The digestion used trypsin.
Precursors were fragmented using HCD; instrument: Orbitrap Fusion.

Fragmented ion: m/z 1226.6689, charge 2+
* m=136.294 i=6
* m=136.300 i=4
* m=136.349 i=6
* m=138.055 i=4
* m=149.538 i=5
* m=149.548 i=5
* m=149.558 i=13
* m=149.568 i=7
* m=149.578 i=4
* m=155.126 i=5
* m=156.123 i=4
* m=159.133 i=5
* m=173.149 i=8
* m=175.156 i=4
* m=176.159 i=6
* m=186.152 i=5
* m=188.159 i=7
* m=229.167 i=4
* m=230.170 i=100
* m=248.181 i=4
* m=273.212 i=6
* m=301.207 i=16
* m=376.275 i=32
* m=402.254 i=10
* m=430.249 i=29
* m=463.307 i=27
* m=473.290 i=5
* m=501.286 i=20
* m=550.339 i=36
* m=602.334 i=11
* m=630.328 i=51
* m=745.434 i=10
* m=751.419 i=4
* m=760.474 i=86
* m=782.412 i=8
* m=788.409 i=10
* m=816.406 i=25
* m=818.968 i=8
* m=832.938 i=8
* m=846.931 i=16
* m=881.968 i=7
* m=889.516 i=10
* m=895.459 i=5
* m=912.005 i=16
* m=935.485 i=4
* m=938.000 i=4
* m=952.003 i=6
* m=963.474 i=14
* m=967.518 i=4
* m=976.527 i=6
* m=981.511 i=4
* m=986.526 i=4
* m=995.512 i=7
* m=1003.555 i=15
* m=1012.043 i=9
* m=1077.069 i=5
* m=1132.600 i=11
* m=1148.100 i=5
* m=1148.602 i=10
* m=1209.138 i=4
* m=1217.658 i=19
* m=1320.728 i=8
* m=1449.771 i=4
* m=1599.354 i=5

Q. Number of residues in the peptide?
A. It contains 15 residues.

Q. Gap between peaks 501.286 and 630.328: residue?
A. The match is glutamate (E): gap 129.042, residue mass 129.043.

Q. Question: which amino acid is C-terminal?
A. K, lysine.

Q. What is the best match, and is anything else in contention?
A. [TMT6plex]-AEAEWFK[TMT6plex]ENEPLSSK[TMT6plex] (99%)

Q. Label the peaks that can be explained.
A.
230.170: tag ion
273.212: a1
301.207: b1
376.275: y1
402.254: a2
430.249: b2
463.307: y2
473.290: a3
501.286: b3
550.339: y3
602.334: a4
630.328: b4
745.434: y9++
760.474: y5
782.412: b9++
788.409: a5
816.406: b5
818.968: y10++
846.931: b10++
889.516: y6
895.459: b11++
912.005: y11++
935.485: a6
952.003: b12++
963.474: b6
967.518: y12-H2O++
976.527: y12++
986.526: y7-NH3
995.512: b13++
1003.555: y7
1012.043: y13++
1132.600: y8
1217.658: precursor-H2O++
1320.728: b7
1449.771: b8